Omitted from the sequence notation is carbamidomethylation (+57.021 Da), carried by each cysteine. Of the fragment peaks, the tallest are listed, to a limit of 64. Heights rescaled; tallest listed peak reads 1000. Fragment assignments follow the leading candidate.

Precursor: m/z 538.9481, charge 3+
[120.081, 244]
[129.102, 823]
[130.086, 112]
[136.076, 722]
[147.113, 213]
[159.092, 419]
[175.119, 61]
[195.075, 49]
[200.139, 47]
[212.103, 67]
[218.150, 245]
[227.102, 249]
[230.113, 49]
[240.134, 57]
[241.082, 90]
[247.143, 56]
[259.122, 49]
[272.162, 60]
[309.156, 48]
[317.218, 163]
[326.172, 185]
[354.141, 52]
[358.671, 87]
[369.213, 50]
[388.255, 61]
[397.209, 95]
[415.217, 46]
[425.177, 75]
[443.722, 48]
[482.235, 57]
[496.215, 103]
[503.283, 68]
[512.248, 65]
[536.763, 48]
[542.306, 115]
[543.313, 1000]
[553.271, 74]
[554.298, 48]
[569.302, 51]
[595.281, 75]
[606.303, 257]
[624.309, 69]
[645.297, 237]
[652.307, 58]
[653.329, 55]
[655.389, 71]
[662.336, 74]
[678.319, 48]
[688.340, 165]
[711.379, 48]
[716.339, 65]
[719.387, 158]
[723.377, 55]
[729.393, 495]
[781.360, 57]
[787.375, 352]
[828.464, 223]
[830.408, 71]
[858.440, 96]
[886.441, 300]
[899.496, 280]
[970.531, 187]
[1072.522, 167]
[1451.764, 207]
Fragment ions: 147.113 = y1 +K, 218.150 = y2 +A, 317.218 = y3 +V, 543.313 = y5 +PE, 272.162 = y5(2+), 729.393 = y6 +W, 828.464 = y7 +V, 899.496 = y8 +A, 970.531 = y9 +A, 554.298 = y10(2+) +H, 662.336 = y12(2+) +ES, 1451.764 = y13 +K, 645.297 = b5, 716.339 = b6 +A, 358.671 = b6(2+), 787.375 = b7 +A, 886.441 = b8 +V, 443.722 = b8(2+), 1072.522 = b9 +W, 536.763 = b9(2+), 129.102 = y1-18, 130.086 = y1-17, 200.139 = y2-18, 711.379 = y6-18, 653.329 = y12-18(2+), 688.340 = a6, 227.102 = internal PE, 326.172 = internal PEV, 354.141 = internal ESH, 397.209 = internal PEVA, 425.177 = internal ESHA, 482.235 = internal KESH, 512.248 = internal VWPE, 136.076 = imm(Y), 159.092 = imm(W)
Best candidate: YKESHAAVWPEVAK
How sure: near certain, 99%
Modified residues: none | Theoretical neutral mass: 1613.8202 Da | Precursor error: +1.4 ppm | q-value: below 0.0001 | Source protein: DUF718 domain protein (SMACR_05414, A0A8S8ZKW3) | Species: Sordaria macrospora | Neutral mass: 1613.822 Da | Residues the ladder does not order: E3-S4, P10-E11

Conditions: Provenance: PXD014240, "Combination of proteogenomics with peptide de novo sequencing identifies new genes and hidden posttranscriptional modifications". The sample is from Sordaria macrospora. Protein cleavage by trypsin.